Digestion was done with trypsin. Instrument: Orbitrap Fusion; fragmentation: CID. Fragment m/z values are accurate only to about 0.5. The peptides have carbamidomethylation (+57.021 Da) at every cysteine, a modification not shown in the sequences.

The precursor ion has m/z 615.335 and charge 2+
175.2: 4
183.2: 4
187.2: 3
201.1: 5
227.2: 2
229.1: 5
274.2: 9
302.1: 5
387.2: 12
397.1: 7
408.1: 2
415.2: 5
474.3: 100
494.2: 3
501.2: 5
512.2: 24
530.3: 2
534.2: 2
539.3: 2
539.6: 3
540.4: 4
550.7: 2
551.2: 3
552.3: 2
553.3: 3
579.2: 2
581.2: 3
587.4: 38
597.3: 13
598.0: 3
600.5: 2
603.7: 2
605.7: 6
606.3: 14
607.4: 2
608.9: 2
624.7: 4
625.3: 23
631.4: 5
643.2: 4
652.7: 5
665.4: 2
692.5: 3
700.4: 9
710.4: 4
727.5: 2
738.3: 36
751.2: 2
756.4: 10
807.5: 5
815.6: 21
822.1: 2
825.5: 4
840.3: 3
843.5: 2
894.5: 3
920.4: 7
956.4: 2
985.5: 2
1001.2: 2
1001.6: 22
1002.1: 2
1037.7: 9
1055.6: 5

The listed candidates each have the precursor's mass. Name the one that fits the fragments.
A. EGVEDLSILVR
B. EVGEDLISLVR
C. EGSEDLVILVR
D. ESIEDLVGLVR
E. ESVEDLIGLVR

B, namely EVGEDLISLVR.

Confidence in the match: 99%
Peak assignments: y1 at 175.2, y2 at 274.2, y4 at 474.3, y5 at 587.4, y6 at 700.4, y7 at 815.6, y9 at 1001.6, b2 at 229.1, b4 at 415.2, b5 at 530.3, b6 at 643.2, b7 at 756.4, b8 at 843.5, b9 at 956.4, b10 at 1055.6, b4-H2O at 397.1, b5-H2O at 512.2, b6-H2O at 625.3, b7-H2O at 738.3, b10-H2O at 1037.7, a2 at 201.1, y3 or a4 at 387.2, prec-H2O(2+) at 606.3